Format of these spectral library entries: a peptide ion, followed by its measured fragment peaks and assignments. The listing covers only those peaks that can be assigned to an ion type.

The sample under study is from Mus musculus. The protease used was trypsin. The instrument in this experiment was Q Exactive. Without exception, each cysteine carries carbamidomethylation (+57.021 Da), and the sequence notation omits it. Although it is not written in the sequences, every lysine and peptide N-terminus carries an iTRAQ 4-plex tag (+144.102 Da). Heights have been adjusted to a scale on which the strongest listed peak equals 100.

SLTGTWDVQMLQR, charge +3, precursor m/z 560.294
101.0710[15%] = immonium Q
145.1090[61%] = intact tag
158.0920[22%] = y1-NH3
159.0920[93%] = immonium W
175.1190[100%] = y1
232.1400[16%] = b1
286.1510[17%] = y2-NH3
303.1760[19%] = y2
345.2260[20%] = b2
416.2600[29%] = y3
503.2970[20%] = b4
547.3050[47%] = y4
586.3320[39%] = b5-H2O
604.3440[26%] = b5
658.3340[22%] = y5-NH3
675.3610[58%] = y5
774.4280[26%] = y6
889.4550[27%] = y7
905.4480[46%] = b7
Estimated confidence: 0.99

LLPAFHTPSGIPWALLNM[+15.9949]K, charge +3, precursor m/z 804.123
110.0710[100%] = immonium H
120.0810[30%] = immonium F
145.1090[25%] = intact tag
159.0920[19%] = immonium W
224.1020[15%] = int(PSG-H2O)
242.1140[22%] = int(PSG)
258.1940[19%] = b1
291.2150[44%] = y1
355.1760[64%] = int(PWA)
371.2760[46%] = b2
374.2530[38%] = y2-CH4SO
412.2510[19%] = b6++
453.2220[14%] = int(PAFH)
462.7740[25%] = b7++
468.2580[15%] = int(IPWA)
488.2950[54%] = y3-CH4SO
539.3660[86%] = b4
552.2940[19%] = y3
601.3760[28%] = y4-CH4SO
658.4430[25%] = a5
665.3780[24%] = y4
686.4330[56%] = b5
714.4590[16%] = y5-CH4SO
778.4590[16%] = y5
785.5000[25%] = y6-CH4SO
823.4960[30%] = b6
849.4940[17%] = y6
1068.6331[54%] = y8-CH4SO
Estimated confidence: 0.99

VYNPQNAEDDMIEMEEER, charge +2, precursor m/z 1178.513
136.0760[9%] = immonium Y
145.1090[100%] = intact tag
158.0920[16%] = y1-NH3
175.1190[68%] = y1
198.1230[6%] = int(PQ-CO)
216.1820[46%] = a1
226.1190[26%] = int(PQ)
241.0820[10%] = int(EE-H2O)
244.1770[68%] = b1
259.0930[10%] = int(EE)
261.0890[9%] = int(EM)
287.1350[8%] = y2-NH3
304.1610[48%] = y2
340.1610[27%] = int(NPQ)
374.1750[10%] = int(MIE)
379.2460[5%] = a2
390.1330[6%] = int(EME)
407.2410[24%] = b2
411.1980[7%] = int(PQNA)
416.1780[8%] = y3-NH3
431.1410[6%] = int(AEDD)
433.2030[33%] = y3
493.2890[36%] = a3
521.2850[91%] = b3
540.2430[7%] = int(PQNAE)
562.2460[11%] = y4
618.3390[12%] = b4
693.2880[45%] = y5
822.3280[22%] = y6
935.4070[17%] = y7
1066.4540[77%] = y8
1181.4810[52%] = y9
1296.5040[17%] = y10
1425.5490[7%] = y11
1496.5830[9%] = y12
1610.6240[11%] = y13
1835.7460[9%] = y15
Estimated confidence: 0.99

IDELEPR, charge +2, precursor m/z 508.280
145.1080[34%] = intact tag
158.0930[8%] = y1-NH3
175.1190[35%] = y1
230.1980[5%] = a1
254.1610[4%] = y2-H2O
255.1450[29%] = y2-NH3
258.1930[7%] = b1
272.1720[100%] = y2
358.1610[6%] = int(DEL)
373.2210[19%] = b2
474.2660[6%] = a3
502.2640[37%] = b3
514.2980[11%] = y4
587.3520[6%] = a4
615.3480[16%] = b4
643.3410[23%] = y5
744.3910[11%] = b5
758.3680[25%] = y6
Estimated confidence: 0.99